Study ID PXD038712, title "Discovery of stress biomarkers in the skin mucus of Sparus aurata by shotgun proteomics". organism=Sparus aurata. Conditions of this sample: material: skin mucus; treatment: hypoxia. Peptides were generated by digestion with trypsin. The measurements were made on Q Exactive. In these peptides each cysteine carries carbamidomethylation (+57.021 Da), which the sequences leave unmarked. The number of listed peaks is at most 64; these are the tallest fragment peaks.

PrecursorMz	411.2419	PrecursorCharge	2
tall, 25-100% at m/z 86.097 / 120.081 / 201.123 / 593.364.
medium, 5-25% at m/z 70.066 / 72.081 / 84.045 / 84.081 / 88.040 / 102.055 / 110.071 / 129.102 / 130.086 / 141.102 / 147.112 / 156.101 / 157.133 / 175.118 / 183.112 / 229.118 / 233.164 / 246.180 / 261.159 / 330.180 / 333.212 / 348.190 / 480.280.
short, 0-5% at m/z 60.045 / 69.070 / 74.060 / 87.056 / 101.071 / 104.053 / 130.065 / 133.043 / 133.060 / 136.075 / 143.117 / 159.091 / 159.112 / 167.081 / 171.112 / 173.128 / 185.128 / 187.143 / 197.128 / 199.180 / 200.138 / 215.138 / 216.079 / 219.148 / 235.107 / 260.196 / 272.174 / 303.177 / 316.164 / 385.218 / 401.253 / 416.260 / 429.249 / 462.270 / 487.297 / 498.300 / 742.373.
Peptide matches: {"DIIFSVK": "very strong, 98%"}
Calculated mass: 820.4695 Da
Precursor mass error: -0.3 ppm
Intensity explained: 75%
Bonds covered: 5 of 6
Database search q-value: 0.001
From protein: Pyruvate dehydrogenase E1 component subunit beta (PDHB, A0A671XX00)
Residues: 431-437
Measured neutral mass: 820.469 Da
Labelled peaks:
147.112 y1 +K
246.180 y2 +V
333.212 y3 +S
480.280 y4 +F
593.364 y5 +I
229.118 b2 +DI
129.102 y1-H2O
130.086 y1-NH3
462.270 y4-H2O
88.040 a1
201.123 a2
233.164 internal-IF-CO
235.107 internal-FS
261.159 internal-IF
330.180 internal-IFS-H2O
348.190 internal-IFS
60.045 immonium S
72.081 immonium V
84.081 immonium K-NH3
86.097 immonium L/I
120.081 immonium F